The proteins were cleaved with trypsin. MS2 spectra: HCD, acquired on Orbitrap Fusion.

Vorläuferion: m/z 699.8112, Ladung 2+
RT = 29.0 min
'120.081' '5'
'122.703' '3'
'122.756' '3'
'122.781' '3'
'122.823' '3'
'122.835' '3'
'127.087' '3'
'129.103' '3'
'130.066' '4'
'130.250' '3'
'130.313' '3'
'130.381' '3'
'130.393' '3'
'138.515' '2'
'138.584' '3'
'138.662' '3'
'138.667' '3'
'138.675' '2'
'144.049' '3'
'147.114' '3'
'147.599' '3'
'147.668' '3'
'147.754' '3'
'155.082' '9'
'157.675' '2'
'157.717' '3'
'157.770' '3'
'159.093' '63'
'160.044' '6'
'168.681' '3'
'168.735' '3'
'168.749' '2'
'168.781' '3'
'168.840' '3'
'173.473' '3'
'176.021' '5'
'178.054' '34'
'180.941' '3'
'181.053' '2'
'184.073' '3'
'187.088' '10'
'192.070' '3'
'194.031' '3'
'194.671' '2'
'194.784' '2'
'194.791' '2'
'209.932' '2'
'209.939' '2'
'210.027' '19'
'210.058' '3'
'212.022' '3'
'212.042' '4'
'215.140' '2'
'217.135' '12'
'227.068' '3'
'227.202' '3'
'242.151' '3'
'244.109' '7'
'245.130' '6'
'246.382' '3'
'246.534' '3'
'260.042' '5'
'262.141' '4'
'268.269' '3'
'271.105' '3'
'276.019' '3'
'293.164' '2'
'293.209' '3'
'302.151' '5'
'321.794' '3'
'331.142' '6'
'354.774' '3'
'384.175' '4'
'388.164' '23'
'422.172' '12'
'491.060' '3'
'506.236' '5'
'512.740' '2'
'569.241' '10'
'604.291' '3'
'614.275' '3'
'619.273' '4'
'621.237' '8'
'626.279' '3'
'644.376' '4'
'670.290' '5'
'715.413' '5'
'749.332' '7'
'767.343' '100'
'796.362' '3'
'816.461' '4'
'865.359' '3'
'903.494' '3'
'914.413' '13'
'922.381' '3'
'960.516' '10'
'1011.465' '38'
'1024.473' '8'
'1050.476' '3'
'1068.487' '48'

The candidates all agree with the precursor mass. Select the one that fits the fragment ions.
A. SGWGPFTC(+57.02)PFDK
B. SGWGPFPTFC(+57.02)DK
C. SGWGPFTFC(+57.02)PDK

B

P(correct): 99%
Matched peaks: y(6) (767.343) | imm W (159.093) | y(9) (1068.487) | y(8) (1011.465) | b(4) (388.164) | y(7) (914.413) | y(3) (422.172) | int PF-CO (217.135) | y(4) (569.241) | int GP (155.082) | int PTFC(+57.02)D (621.237) | y(6)-H2O (749.332) | int GW (244.109) | b(3) (331.142) | int PF (245.130) | y(8)^2+ (506.236) | imm F (120.081) | y(5) (670.290) | int GPF (302.151) | y(6)^2+ (384.175) | y(10)-NH3^2+ (619.273) | y(2) (262.141) | y(1) (147.114) | int GP-CO (127.087) | b(6)-H2O (614.275) | y(9)-H2O (1050.476) | y(1)-H2O (129.103)